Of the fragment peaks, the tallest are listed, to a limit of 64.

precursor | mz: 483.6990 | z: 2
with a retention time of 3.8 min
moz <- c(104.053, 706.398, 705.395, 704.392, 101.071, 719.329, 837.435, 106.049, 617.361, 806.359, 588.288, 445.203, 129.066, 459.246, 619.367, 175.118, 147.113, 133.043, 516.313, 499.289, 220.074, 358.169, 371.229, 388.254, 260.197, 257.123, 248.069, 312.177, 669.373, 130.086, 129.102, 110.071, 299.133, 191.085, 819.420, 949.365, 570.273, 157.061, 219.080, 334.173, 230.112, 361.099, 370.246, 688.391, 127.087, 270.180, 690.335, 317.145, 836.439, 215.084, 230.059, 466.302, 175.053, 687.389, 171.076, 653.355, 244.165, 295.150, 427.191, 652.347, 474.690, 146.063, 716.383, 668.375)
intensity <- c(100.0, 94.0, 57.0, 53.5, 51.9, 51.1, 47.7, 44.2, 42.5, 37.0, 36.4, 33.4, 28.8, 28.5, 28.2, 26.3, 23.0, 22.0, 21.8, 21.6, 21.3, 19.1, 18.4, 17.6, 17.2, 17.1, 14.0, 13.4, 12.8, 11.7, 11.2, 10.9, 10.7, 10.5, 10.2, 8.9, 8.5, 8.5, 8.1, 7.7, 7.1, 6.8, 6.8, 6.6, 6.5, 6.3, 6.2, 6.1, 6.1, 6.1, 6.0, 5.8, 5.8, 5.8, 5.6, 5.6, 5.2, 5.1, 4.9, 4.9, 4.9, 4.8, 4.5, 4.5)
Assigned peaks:
ion	m/z
y1	175.118
y2	312.177
y3	459.246
y4	588.288
y5	719.329
y6	806.359
b2	248.069
y2-NH3	295.150
y4-H2O	570.273
b2-H2O	230.059
b3-H2O	361.099
a1	133.043
a2	220.074
parent-H2O²⁺	474.690
imm. M	104.053
imm. H	110.071
Peptide: C[Carbamidomethyl]SMEFHR - 99%
Calculated mass: 965.3848 Da

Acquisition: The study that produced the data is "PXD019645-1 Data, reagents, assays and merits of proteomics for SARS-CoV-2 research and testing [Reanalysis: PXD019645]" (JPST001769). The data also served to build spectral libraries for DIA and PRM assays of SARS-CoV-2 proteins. The proteins underwent trypsin digestion. Measured on Orbitrap Fusion Lumos.